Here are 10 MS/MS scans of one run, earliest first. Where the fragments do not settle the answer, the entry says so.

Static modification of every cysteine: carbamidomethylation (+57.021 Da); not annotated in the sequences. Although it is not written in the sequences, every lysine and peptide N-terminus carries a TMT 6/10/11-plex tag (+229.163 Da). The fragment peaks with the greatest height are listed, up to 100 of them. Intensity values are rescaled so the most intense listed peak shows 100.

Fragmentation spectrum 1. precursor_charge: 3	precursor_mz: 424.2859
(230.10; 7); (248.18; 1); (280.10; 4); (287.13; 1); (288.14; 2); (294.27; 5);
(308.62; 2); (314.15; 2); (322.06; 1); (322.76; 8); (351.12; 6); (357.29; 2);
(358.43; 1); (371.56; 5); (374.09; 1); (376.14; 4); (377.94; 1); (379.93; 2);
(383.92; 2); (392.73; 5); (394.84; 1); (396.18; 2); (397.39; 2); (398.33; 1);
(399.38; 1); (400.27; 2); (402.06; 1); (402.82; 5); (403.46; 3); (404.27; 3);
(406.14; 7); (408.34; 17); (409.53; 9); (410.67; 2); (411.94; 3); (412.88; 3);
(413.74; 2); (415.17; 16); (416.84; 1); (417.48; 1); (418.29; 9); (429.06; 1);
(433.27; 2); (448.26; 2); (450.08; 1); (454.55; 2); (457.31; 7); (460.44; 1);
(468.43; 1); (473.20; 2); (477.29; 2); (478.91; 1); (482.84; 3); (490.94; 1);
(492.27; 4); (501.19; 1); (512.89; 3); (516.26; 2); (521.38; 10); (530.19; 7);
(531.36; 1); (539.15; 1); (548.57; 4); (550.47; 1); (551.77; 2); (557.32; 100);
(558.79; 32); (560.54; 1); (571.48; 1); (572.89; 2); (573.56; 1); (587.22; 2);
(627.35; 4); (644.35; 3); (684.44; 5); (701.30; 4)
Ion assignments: none
Peptide call: not identified

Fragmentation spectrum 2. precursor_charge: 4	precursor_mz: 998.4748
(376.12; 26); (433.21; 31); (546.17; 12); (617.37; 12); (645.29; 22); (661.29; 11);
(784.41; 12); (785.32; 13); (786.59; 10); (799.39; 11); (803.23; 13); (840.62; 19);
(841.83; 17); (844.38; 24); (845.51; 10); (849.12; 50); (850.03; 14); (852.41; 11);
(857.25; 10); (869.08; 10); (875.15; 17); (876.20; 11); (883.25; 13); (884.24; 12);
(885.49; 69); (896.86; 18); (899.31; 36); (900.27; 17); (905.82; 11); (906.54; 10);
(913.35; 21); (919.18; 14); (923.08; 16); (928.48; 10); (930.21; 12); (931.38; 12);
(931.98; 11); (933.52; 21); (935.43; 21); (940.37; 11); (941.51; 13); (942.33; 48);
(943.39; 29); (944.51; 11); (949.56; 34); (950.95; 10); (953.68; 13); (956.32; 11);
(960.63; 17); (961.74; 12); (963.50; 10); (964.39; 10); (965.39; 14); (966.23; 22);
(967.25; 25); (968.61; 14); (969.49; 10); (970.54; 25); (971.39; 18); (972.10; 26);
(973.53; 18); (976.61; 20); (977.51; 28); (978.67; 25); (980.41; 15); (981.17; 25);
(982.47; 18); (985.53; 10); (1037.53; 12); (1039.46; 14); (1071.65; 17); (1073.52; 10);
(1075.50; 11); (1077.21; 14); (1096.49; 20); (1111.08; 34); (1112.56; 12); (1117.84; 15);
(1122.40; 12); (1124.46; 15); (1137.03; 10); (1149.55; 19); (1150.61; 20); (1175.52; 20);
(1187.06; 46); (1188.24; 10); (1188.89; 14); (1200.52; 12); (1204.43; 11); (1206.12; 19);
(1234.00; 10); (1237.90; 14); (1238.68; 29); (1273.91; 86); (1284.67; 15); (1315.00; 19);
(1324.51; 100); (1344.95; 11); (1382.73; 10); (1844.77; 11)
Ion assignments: y1 at 376.12; y2 at 433.21; y4 at 661.29; y8 at 1075.50; y11 at 1344.95; y22++ at 1284.67; b8 at 980.41; b10 at 1122.40; b16++ at 899.31; b19++ at 1073.52; b21++ at 1188.89; b23++ at 1273.91; b24++ at 1324.51
Peptide call: GADHTATPAADGEDEEMM[+15.9949]ATEVATPATAELTDLGK [0.70]; else GADHTATPAADGEDEEM[+15.9949]MATEVATPATAELTDLGK [0.30]

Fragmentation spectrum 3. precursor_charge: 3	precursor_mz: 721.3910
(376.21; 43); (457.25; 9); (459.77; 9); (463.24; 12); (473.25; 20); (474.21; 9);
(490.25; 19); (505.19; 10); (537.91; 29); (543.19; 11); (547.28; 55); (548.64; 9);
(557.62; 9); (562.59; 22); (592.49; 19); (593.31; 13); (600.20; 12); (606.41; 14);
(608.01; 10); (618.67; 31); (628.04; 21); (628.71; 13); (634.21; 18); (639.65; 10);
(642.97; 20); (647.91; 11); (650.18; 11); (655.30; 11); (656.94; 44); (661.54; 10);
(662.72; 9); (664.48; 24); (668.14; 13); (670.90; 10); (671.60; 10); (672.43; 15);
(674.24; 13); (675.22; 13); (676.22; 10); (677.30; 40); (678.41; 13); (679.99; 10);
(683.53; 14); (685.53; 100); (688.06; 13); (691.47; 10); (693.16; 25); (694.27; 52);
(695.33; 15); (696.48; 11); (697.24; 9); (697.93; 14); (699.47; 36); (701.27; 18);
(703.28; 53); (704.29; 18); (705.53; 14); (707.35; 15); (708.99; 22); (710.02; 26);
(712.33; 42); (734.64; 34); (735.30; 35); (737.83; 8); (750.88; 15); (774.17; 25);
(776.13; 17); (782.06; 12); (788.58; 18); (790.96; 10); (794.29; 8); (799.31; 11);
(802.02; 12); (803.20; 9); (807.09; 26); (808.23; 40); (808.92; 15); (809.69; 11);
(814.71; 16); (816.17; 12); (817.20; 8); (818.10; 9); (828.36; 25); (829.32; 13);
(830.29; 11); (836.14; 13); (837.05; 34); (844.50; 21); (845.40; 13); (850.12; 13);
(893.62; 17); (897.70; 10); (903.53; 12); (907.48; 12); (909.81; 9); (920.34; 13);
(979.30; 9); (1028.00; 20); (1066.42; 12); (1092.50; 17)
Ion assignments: y1 at 376.21; y2 at 490.25; y3 at 547.28; y4 at 694.27; y7 at 907.48; b6 at 920.34; b8 at 1092.50; b10++ at 656.94; b11++ at 685.53; b12++ at 735.30; b13++ at 808.23; b14++ at 837.05
Peptide call: LSVEDFTAYGGVFGNK [0.95]
PTMs: only the fixed ones
Matched intensity: 25%

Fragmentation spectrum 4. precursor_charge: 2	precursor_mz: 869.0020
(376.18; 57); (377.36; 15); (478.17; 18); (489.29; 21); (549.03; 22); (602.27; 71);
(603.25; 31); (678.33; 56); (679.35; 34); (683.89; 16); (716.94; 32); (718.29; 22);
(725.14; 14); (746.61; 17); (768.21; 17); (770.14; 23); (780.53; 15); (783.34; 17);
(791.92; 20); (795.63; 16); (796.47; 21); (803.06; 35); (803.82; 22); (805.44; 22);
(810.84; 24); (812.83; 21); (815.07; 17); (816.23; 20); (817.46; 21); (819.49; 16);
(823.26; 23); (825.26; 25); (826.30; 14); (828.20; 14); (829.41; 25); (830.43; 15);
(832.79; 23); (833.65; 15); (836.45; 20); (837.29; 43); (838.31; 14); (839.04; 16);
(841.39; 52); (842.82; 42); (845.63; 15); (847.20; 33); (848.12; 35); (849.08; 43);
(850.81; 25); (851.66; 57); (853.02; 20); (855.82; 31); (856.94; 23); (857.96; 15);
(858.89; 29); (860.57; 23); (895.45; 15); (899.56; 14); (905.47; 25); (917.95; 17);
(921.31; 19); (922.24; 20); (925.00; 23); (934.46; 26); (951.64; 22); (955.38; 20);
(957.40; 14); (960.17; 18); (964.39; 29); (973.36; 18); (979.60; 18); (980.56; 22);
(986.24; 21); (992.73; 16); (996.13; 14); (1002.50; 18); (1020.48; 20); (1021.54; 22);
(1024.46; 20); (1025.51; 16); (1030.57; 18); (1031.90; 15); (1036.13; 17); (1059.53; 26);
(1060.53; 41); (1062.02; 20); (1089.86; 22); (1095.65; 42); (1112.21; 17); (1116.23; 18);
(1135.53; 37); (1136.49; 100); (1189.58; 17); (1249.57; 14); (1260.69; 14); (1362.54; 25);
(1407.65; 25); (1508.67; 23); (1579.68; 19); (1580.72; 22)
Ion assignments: y1 at 376.18; y2 at 489.29; y3 at 602.27; y7 at 1059.53; b2 at 478.17; b4 at 678.33; b6 at 921.31; b7 at 1020.48; b8 at 1135.53; b7-H2O at 1002.50; y1 iso1 at 377.36; y3 iso1 at 603.25
Peptide call: TFAEWGVDLLK [0.90]
PTMs: only the fixed ones
Matched intensity: 16%

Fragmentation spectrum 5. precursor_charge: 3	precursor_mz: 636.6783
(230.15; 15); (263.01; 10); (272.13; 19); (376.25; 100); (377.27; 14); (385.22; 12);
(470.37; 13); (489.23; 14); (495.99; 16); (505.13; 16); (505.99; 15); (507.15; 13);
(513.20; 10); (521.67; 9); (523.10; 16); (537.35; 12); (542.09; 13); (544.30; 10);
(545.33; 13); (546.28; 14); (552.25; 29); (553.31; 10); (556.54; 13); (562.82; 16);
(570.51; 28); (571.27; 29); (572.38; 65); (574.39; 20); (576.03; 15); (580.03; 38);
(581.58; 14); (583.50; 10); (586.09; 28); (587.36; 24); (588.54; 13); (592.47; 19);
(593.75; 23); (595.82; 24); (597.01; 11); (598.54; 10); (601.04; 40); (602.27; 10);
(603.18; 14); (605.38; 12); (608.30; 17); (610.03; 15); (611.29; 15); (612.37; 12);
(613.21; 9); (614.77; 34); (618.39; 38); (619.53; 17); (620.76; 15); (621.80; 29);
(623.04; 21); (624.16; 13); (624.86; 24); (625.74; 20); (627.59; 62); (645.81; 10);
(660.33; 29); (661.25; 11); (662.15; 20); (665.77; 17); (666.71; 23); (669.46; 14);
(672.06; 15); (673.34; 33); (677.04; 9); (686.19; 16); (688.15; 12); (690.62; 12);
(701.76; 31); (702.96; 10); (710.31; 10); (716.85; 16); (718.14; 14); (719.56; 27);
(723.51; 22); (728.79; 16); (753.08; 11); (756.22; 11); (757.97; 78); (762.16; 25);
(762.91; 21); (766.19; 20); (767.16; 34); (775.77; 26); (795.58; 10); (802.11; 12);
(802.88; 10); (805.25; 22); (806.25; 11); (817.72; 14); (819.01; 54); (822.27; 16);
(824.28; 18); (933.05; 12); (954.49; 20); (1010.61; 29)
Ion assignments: y2 at 272.13; y3 at 385.22; y4 at 571.27; y9++ at 574.39; y10++ at 624.86; b7++ at 495.99; b9++ at 595.82; b10++ at 669.46; b12++ at 819.01
Peptide call: YPAVTNDISFWLPR [0.90]
PTMs: only the fixed ones
Matched intensity: 10%

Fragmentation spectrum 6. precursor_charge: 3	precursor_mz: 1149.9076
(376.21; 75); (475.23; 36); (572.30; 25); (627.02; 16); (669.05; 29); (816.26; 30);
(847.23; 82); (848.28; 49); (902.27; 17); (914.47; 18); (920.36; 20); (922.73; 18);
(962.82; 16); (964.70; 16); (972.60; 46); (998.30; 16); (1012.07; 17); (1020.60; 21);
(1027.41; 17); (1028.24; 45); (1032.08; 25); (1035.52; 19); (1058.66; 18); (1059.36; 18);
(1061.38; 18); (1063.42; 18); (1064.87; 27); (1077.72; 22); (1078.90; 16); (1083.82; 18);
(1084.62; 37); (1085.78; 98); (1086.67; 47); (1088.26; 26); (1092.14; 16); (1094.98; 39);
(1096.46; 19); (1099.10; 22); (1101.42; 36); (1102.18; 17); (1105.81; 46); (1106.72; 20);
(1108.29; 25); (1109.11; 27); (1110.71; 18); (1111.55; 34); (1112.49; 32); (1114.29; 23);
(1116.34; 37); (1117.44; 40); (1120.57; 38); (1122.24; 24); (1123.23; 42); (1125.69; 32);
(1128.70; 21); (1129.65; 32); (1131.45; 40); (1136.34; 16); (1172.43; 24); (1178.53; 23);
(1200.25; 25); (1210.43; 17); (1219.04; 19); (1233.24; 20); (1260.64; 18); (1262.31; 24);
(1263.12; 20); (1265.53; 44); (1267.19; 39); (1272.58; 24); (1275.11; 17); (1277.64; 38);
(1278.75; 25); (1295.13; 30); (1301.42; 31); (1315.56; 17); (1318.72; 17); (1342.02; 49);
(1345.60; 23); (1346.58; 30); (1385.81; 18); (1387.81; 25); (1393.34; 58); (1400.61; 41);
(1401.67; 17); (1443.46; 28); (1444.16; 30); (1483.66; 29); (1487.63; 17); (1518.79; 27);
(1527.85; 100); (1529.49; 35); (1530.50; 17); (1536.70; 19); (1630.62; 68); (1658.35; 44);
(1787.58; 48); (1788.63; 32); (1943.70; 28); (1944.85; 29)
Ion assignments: y1 at 376.21; y2 at 475.23; y6 at 920.36; y8 at 1178.53; y9 at 1277.64; b6 at 914.47; b8 at 1172.43; b9 at 1301.42; b10 at 1400.61; b14++ at 922.73; b15 at 1943.70; b15++ at 972.60; b17++ at 1085.78; b19++ at 1200.25; b22++ at 1393.34; b23++ at 1443.46; b25++ at 1536.70; b16-H2O++ at 1027.41; b25-H2O++ at 1527.85; y9 iso1 at 1278.75; b10 iso1 at 1401.67; b15 iso1 at 1944.85
Peptide call: VEEEVVEEEVEEEGVQVVEEQETSVK [0.99]
PTMs: only the fixed ones
Matched intensity: 27%

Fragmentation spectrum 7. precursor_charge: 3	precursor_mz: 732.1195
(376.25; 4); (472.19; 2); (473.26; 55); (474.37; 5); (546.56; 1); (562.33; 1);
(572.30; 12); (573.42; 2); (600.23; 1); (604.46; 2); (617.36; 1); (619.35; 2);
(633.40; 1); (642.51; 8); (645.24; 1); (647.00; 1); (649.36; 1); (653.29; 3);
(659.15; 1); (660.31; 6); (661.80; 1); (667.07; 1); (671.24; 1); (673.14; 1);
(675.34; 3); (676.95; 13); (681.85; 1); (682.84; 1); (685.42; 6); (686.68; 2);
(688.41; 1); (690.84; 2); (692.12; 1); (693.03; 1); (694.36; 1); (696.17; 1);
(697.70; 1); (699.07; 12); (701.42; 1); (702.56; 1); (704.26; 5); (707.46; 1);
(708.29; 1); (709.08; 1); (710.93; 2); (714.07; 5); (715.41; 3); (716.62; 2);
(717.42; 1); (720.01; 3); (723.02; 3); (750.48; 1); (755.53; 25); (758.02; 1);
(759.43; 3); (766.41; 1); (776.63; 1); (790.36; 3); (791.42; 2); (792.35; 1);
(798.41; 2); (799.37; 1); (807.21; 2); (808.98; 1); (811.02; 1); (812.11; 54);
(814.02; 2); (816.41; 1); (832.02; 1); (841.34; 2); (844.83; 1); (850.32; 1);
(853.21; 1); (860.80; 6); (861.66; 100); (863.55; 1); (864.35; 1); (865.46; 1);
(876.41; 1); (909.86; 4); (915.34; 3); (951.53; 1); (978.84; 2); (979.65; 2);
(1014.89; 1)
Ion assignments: y1 at 376.25; y2 at 473.26; y3 at 572.30; y4 at 685.42; b4 at 660.31; b5 at 759.43; b10++ at 642.51; b11++ at 699.07; b12++ at 755.53; b13++ at 812.11; b14++ at 861.66; y2 iso1 at 474.37; y3 iso1 at 573.42
Peptide call: TSLEVPEINALLLVPK [0.95]
PTMs: only the fixed ones
Matched intensity: 68%

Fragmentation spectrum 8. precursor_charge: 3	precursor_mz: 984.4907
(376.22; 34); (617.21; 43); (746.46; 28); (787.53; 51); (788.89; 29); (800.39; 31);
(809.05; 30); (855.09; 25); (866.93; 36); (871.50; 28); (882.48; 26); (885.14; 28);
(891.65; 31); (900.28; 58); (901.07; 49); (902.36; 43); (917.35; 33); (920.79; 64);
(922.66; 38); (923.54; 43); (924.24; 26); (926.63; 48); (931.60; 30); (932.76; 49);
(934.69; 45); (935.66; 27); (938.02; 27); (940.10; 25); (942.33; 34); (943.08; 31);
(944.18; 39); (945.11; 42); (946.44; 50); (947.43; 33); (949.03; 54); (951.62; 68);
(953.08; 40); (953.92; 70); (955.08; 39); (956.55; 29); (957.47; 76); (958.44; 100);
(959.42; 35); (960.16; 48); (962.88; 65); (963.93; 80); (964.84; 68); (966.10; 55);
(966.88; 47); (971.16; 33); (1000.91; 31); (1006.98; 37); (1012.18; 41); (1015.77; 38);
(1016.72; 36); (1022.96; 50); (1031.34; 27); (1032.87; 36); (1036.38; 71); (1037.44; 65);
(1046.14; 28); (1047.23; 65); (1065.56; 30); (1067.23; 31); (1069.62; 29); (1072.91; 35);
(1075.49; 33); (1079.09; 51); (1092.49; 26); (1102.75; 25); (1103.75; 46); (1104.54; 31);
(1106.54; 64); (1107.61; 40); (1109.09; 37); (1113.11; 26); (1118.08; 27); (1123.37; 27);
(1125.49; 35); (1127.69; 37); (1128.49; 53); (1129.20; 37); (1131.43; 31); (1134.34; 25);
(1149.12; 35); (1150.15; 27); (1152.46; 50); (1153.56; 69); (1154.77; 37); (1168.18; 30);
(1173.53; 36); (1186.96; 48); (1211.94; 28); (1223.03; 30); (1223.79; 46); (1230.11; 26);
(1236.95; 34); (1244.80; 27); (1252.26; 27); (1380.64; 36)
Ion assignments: none
Peptide call: unidentified

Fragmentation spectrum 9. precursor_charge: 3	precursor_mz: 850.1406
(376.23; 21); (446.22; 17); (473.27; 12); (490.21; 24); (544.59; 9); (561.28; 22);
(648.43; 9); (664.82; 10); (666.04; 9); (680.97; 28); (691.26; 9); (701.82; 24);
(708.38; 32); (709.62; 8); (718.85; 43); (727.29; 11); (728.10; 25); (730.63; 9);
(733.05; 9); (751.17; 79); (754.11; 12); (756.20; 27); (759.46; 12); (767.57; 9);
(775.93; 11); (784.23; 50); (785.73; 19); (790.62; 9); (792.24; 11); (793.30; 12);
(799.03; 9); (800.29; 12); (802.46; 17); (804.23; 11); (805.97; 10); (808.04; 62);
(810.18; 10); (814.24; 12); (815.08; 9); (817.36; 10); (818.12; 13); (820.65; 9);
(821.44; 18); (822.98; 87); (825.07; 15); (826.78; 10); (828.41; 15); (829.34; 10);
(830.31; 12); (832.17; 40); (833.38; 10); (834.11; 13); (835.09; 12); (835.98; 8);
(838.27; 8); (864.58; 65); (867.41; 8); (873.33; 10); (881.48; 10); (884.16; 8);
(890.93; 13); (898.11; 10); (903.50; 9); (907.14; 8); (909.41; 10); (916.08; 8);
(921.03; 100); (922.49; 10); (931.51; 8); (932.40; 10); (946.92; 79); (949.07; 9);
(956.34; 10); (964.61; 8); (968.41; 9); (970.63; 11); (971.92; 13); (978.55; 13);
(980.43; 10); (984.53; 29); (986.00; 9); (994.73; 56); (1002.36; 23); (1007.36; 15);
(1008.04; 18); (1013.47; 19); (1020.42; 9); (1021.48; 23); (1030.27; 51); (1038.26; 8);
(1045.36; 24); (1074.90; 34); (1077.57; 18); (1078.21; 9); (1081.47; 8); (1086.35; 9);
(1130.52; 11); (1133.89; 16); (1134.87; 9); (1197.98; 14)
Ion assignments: y1 at 376.23; y2 at 490.21; y3 at 561.28; y4 at 708.38; y5 at 821.44; y16++ at 1038.26; b10++ at 701.82; b11++ at 751.17; b12++ at 808.04; b13++ at 864.58; b14++ at 921.03; b15++ at 994.73; b16++ at 1030.27; b5-H2O at 828.41; a2 at 446.22; b5-H2O iso1 at 829.34
Peptide call: MLQEDELQDAVLLLFANK [0.90]
PTMs: only the fixed ones
Matched intensity: 32%

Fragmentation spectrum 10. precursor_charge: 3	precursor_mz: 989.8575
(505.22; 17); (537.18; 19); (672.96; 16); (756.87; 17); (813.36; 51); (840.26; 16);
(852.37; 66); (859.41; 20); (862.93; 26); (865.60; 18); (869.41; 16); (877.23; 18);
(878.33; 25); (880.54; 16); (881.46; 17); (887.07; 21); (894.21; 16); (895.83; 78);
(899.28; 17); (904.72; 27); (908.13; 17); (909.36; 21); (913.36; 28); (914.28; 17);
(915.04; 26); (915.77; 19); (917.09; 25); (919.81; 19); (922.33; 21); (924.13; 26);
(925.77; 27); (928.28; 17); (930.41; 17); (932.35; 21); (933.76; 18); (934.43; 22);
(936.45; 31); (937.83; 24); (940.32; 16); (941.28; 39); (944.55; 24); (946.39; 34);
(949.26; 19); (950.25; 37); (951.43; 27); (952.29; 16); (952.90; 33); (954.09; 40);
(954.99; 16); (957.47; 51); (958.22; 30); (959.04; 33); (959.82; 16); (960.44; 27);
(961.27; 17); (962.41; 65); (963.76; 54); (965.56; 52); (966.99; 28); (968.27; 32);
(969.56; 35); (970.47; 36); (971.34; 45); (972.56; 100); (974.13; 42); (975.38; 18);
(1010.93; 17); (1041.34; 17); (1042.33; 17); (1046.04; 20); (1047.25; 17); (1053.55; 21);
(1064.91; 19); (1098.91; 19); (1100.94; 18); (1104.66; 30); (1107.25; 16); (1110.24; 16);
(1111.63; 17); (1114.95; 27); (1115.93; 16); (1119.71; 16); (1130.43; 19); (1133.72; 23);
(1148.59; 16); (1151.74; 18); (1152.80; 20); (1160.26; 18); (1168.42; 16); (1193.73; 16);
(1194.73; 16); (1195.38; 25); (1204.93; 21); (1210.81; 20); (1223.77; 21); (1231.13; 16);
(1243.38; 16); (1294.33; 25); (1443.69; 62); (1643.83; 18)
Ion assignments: none
Peptide call: no reliable match

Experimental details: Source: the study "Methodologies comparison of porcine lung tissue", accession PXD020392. The sample originates from Sus scrofa domesticus. The study compares lung proteomes of control pigs and pigs that breathed hydrogen sulfide, using this as a test case for MS2, SPS-MS3 and real-time-search MS3 acquisition of TMT-labelled peptides. All conditions are pooled in one TMT 11-plex, so each run holds a mix of control and H2S samples and differs only in acquisition method. The sample: material: lung tissue; tmt mix: control and hydrogen sulfide inhalation lung samples; fraction: fraction 4. Digestion was done with trypsin. The mass spectrometer used was Orbitrap Fusion Lumos, with CID as the fragmentation method. Fragment tolerance: 0.5 m/z.